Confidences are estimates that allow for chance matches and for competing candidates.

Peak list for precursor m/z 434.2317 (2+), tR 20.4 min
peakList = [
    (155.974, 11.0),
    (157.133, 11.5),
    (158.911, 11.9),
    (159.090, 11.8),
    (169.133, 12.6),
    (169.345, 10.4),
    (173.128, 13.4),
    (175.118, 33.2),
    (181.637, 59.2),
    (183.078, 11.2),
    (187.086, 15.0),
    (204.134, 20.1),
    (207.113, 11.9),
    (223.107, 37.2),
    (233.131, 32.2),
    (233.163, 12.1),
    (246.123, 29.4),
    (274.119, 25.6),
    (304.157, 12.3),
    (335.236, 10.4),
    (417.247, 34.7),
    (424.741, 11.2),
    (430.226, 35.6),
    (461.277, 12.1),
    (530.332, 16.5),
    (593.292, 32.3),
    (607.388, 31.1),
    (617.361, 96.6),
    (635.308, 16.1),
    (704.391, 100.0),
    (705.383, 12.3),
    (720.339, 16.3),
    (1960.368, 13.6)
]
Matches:
- YSSILER, 99%
Modifications: none
Calculated monoisotopic mass: 866.4498 Da
Matched intensity: 40%
Backbone bonds with an ion: 6 of 6
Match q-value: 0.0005
Taxon: Saccharomyces cerevisiae
Measured neutral mass: 866.449 Da
Explained peaks: 175.118 y1, 223.107 a2, 304.157 y2, 417.247 y3, 530.332 y4, 617.361 y5, 704.391 y6

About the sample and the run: Sample source (organism): Saccharomyces cerevisiae. Experimental condition: strain: BY4741; material: isolated vacuoles; genotype: wild type; time: stationary phase. The digestion used trypsin. How were the spectra acquired? On Orbitrap Eclipse, using HCD.